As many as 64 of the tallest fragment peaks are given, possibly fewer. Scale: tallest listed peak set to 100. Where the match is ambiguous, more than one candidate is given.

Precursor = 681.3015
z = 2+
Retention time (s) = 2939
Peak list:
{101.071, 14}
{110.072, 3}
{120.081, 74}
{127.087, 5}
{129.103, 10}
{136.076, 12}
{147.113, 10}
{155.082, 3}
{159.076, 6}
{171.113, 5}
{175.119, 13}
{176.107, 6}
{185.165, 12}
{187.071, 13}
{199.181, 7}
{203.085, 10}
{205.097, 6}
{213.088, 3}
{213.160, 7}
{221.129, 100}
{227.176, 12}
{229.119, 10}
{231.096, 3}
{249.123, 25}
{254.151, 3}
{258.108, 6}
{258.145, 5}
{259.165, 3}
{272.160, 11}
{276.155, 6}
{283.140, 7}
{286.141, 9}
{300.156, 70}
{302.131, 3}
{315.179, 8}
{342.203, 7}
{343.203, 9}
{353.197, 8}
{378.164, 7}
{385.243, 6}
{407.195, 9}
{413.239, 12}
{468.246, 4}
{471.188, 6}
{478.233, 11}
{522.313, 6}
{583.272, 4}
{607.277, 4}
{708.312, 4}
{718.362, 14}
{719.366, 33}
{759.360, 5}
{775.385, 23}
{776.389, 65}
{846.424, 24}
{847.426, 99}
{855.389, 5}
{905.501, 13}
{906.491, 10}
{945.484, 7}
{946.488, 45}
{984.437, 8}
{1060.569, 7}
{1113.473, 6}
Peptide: TFEEFTEAMEK, probability 99%
Mods: none
Monoisotopic mass: 1360.5857 Da
Cleavages seen: 9 of 10
Protein match: Thioredoxin domain-containing protein (TPE_2389, S6A1R6)
Residues whose order the peaks leave open: T1-F2
Identified fragments:
immonium F: 120.081
y1-H2O: 129.103
y1: 147.113
a2: 221.129
b2: 249.123
y2-H2O: 258.145
y2: 276.155
b3: 378.164
y3: 407.195
y4: 478.233
y5: 607.277
y6: 708.312
y7: 855.389
y8: 984.437
y9: 1113.473

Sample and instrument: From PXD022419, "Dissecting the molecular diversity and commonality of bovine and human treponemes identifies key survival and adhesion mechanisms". Recorded for this sample: organism: Treponema pedis; material: cell pellet. Protease for the digest: trypsin. These spectra were measured on Q Exactive.